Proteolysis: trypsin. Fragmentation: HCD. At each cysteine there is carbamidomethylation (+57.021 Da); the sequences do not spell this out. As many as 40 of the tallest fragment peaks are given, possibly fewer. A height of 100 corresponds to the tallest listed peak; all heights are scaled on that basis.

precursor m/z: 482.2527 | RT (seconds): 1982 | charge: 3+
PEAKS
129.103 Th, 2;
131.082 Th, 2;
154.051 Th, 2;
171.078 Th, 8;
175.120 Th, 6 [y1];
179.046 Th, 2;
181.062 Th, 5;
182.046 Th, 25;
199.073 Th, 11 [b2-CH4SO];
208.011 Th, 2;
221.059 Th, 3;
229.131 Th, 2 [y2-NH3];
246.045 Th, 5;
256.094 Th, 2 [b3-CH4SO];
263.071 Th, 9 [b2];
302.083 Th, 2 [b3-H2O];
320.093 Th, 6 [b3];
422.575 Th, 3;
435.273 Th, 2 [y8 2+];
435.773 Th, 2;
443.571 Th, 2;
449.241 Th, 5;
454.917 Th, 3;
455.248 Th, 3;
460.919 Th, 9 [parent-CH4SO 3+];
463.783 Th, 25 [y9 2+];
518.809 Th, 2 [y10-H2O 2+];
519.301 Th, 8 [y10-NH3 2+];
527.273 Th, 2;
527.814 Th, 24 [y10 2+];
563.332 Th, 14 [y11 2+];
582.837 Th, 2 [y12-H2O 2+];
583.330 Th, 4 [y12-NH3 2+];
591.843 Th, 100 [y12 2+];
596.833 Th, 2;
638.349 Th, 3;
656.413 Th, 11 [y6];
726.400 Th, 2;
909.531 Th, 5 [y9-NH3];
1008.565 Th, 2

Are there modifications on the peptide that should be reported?
Yes; oxidation on M2.

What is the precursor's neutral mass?
Using (m/z − 1.00728) × 3, the mass is 1443.736 Da.

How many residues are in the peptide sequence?
The peptide has 14 residues.

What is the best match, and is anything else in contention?
DM(+15.99)GAQGGRPSLIAR (confidence 99%)

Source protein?
Chromobox protein homolog 8 (CBX8, Q9HC52), residues 323 to 336.

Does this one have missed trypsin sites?
Missed cleavages: none.

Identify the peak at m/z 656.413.
The signal at m/z 656.413 is annotated y6: the last 6 residues (PSLIAR), charge 1+.